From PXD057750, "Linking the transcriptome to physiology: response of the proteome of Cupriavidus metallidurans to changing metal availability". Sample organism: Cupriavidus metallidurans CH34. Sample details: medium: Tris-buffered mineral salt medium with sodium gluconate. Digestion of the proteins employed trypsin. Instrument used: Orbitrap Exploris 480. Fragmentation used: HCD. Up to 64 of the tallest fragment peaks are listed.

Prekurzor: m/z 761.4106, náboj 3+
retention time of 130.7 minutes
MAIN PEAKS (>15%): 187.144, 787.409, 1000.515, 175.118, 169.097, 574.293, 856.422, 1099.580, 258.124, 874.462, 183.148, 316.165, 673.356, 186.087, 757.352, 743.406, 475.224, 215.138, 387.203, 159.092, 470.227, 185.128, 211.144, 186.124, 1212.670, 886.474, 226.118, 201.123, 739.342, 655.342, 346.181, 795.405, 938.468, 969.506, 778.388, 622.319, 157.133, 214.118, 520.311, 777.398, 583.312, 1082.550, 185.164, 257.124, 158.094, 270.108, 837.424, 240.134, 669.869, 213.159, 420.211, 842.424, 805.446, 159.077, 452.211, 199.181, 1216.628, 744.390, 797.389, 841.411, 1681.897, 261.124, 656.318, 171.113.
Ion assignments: 175.118: y1+, 346.181: y3+, 475.224: y4+, 574.293: y5+, 673.356: y6+, 787.409: y7+, 886.474: y8+, 1000.515: y9+, 1099.580: y10+, 1212.670: y11+, 1681.897: y16+, 215.138: b2+, 158.094: y1-NH3+, 655.342: y6-H2O+, 1082.550: y10-NH3+, 583.312: b6-H2O+, 187.144: a2+, 226.118: int(APG), 270.108: int(PGD), 316.165: int(PAF), 387.203: int(PAFA), 470.227: int(PGDTV)
Peptide call: TIPAFAPGDTVIVNVNVVEGNR
Chance of being right: 0.99
Runners-up: none
PTMs: none
Formula: C101H164N28O32
Monoisotopic mass: 2281.2066 Da
Error: +1.5 ppm
Measured neutral mass: 2281.210 Da